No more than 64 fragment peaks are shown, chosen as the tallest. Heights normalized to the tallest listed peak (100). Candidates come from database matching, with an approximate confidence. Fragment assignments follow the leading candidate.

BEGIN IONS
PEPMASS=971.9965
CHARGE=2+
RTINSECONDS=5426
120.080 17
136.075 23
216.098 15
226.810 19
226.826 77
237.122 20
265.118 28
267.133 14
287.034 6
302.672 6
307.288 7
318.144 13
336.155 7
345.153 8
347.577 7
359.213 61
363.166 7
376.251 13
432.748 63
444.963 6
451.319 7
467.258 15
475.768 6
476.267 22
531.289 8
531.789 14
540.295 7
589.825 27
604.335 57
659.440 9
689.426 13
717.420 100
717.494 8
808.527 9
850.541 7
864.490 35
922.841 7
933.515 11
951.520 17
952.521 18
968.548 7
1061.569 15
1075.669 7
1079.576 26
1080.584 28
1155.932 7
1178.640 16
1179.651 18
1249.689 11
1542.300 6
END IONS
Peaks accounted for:
- 120.080: immonium F
- 136.075: immonium Y
- 267.133: y2
- 318.144: AYT-H2O internal
- 336.155: AYT internal
- 345.153: FSQ-H2O internal
- 363.166: FSQ internal
- 376.251: b1
- 604.335: b3
- 689.426: a4
- 717.420: b4
- 864.490: b5
- 933.515: b6-H2O
- 951.520: b6
- 952.521: b6 iso1
- 1061.569: b7-H2O
- 1079.576: b7
- 1080.584: b7 iso1
- 1178.640: b8
- 1179.651: b8 iso1
- 1249.689: b9
First choice: (+304.21)-ANNLFSQVAYTYTF - near certain
Modified residues: a TMTpro tag on the N-terminus; Molecular formula: C85[13C]7H132N18[15N]2O26; Calculated monoisotopic mass: 1941.9797 Da; Share of listed intensity explained: 49%; Bond coverage: 9 of 13; Order taken from the database: Y10-Y12, T13-F14

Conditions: Proteins were cut into peptides with trypsin. Instrument used: Orbitrap Fusion Lumos.